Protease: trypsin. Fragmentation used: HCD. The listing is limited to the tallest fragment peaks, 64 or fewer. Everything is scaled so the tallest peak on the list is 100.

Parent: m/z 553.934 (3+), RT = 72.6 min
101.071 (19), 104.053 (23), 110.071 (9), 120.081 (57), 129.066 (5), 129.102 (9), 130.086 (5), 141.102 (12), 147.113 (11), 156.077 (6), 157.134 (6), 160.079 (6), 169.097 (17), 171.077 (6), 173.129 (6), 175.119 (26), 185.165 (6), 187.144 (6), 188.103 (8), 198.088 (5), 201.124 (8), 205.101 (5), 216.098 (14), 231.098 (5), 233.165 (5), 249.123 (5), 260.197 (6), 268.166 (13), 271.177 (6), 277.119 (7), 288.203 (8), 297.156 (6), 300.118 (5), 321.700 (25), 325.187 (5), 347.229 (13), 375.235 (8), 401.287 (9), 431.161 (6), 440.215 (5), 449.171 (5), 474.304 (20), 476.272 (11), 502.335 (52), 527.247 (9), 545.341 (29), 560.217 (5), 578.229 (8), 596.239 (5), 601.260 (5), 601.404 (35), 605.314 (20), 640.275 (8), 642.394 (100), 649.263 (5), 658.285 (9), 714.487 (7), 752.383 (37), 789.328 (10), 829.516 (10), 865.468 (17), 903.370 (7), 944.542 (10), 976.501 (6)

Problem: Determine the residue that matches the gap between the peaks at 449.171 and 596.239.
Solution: The peaks are 147.068 apart, matching phenylalanine (F) with residue mass 147.068.

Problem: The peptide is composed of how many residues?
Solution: 14 residues long.

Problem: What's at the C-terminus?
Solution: K = lysine.

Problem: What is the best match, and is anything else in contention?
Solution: MTESFAQLFEESLK
Conf.: 90%

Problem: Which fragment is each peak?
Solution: 101.071 (immonium Q), 104.053 (immonium M), 120.081 (immonium F), 129.102 (y1-18), 130.086 (y1-17), 147.113 (y1), 205.101 (a2), 260.197 (y2), 347.229 (y3), 431.161 (b4-18), 449.171 (b4), 476.272 (y4), 578.229 (b5-18), 596.239 (b5), 605.314 (y5), 649.263 (b6-18), 752.383 (y6), 865.468 (y7), 976.501 (y8-17)
Further peaks fit a co-eluting peptide: DPLNSMMNIPAVLSR [z=3] - 175.119 (y1), 375.235 (y3), 440.215 (b4), 474.304 (y4), 527.247 (b5), 545.341 (y5), 642.394 (y6), 658.285 (b6), 789.328 (b7), 903.370 (b8)